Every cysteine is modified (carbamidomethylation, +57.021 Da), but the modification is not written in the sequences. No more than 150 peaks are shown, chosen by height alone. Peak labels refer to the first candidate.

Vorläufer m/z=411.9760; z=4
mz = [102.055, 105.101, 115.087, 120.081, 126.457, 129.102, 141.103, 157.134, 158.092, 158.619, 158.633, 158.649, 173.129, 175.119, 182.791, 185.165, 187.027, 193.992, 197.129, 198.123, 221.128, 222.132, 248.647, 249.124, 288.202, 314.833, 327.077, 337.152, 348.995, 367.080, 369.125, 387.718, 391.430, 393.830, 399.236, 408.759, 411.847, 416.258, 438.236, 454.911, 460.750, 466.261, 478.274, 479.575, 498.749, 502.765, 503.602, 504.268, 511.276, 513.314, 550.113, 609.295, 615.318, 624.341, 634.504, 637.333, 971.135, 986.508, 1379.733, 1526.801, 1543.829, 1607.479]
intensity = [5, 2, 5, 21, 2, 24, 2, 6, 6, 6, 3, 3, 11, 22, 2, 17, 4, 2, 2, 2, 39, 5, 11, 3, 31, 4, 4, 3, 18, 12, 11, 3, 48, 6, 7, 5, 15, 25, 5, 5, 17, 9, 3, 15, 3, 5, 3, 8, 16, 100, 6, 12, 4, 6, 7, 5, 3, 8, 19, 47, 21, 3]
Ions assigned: 513.314 (y4); 1526.801 (y12-17); 221.128 (a2); 288.202 (y2); 416.258 (y3); 175.119 (y1); 120.081 (immonium F); 1543.829 (y12); 1379.733 (y11-17); 248.647 (y4-17(2+)); 466.261 (y11(3+)); 986.508 (b8-18); 399.236 (y3-17); 624.341 (y5-17); 158.092 (y1-17); 502.765 (b8(2+)); 438.236 (b7(2+)); 222.132 (a2 13C); 102.055 (immonium E); 615.318 (b10(2+)); 249.124 (b2)
Interpretation: TFDRLKNEQPQIR
Probability: 99%
Modified residues: none; Elemental formula: C71H117N23O22; Precursor error: +0.3 ppm; Bonds covered: 8 of 12; Protein: Intermembrane phospholipid transport system binding protein MlaC (mlaC, P0ADV7); Residues: 38-50; Species: Escherichia coli

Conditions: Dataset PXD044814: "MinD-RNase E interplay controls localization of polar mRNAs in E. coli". The sample analysed here came from Escherichia coli. Sample conditions: strain: chi1488 (minicell-producing); material: minicells (cell poles); extract: anti-GFP pull-down of MS2-GFP-bound RNA, on-bead tryptic digest. Proteins were digested with trypsin. Mass spectrometer: Q Exactive Plus. Note that fragments of known charge are reported as if singly charged.